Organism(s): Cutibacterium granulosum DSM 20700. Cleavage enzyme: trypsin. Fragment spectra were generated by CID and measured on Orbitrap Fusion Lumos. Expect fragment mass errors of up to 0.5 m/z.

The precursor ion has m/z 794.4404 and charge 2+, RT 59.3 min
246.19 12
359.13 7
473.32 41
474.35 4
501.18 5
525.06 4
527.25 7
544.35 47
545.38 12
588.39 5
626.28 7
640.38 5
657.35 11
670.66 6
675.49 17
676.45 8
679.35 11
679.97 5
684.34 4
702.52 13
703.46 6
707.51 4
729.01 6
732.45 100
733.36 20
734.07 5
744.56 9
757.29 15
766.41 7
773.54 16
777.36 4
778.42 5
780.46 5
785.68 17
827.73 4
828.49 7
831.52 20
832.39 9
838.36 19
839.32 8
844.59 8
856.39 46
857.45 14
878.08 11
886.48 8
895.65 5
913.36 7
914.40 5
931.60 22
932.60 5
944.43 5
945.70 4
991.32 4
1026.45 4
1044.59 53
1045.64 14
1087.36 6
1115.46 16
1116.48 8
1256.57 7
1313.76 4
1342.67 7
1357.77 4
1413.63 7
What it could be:
- STQNILSAANSLIQK	confident
Chemical formula: C67H118N20O24; Precursor error: +2.2 ppm; Bonds covered: 7 of 14; Precursor neutral mass: 1586.866 Da; Order not shown by the fragments: S1-I5, S11-I13, Q14-K15
Interpreted peaks: 1044.59 -> y10, 544.35 -> b5, 931.60 -> y9, 785.68 -> prec-H2O++, 773.54 -> y7, 1045.64 -> y10 isotope, 702.52 -> y6, 545.38 -> b5 isotope, 657.35 -> b6, 744.56 -> b7, 844.59 -> y8, 886.48 -> b9, 527.25 -> b5-NH3, 703.46 -> y6 isotope, 640.38 -> b6-NH3, 588.39 -> y5, 932.60 -> y9 isotope, 1313.76 -> b13